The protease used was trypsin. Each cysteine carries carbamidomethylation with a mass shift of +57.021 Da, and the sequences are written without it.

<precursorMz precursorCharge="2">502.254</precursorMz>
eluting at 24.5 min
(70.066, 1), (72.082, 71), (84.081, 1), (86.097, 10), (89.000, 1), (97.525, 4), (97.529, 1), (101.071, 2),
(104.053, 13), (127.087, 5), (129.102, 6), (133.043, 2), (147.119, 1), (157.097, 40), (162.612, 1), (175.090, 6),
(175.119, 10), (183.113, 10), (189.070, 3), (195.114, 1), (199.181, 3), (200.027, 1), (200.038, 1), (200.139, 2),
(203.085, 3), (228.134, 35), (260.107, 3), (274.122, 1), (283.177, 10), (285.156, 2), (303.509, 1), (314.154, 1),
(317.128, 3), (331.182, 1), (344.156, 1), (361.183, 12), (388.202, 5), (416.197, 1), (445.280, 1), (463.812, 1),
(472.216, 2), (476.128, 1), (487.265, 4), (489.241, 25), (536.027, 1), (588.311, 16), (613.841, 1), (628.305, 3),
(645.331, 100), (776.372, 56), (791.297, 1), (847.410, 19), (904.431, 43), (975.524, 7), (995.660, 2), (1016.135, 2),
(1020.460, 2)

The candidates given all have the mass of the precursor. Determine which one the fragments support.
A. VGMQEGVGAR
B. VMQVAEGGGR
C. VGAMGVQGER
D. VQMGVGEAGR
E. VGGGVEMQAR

Candidate C.

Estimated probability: 0.99
Identified fragments:
72.082: imm. V
101.071: imm. Q
104.053: imm. M
129.102: a(2)
157.097: b(2)
175.090: internal AM-CO
175.119: y(1)
189.070: internal MG
200.139: a(3)
203.085: internal AM
228.134: b(3)
260.107: internal GAM
285.156: internal GVQ
317.128: internal GAMG
344.156: y(3)-NH3
361.183: y(3)
388.202: a(5)
416.197: b(5)
472.216: y(4)-NH3
489.241: y(4)
588.311: y(5)
628.305: y(6)-NH3
645.331: y(6)
776.372: y(7)
847.410: y(8)
904.431: y(9)